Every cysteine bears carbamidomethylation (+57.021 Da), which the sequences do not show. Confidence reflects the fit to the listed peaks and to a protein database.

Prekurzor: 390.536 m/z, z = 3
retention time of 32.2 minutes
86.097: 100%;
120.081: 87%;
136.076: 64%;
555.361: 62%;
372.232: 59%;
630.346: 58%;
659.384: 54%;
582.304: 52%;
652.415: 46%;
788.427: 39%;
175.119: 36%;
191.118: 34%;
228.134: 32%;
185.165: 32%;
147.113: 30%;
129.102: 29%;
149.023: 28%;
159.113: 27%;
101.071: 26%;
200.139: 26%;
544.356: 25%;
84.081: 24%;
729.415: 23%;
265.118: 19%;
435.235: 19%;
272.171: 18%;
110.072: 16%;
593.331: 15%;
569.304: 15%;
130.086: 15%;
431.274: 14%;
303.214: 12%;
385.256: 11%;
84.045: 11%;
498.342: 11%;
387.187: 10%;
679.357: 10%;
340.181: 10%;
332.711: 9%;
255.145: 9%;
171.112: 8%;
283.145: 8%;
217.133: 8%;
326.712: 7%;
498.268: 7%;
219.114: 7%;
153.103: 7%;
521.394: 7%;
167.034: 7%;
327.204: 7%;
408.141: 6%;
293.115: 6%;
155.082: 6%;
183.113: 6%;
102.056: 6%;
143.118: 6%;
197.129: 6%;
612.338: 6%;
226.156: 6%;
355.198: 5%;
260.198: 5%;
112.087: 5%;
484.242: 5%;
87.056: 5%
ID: AFYEDIQKR (0.99)
Modifications: none; Chemical formula: C53H80N14O16; Calculated monoisotopic mass: 1168.5877 Da; Intensity explained: 40%; Bond coverage: 7 of 8; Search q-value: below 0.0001; Organism: Schistosoma mansoni; Neutral mass: 1168.586 Da; Order not fixed by the main ion series: A1-F2
Peaks accounted for:
84.045: imm E-H2O
84.081: imm K-NH3
86.097: imm L/I
101.071: imm Q
102.056: imm E
112.087: imm R-NH3
120.081: imm F
136.076: imm Y
175.119: y1
191.118: a2
219.114: b2
303.214: y2
408.141: YED internal
431.274: y3
544.356: y4
659.384: y5
788.427: y6

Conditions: The sample under study is from Schistosoma mansoni. Conditions of this sample: material: esophageal fragment; time: adult, 45 days after mouse infection. The proteins were cleaved with trypsin.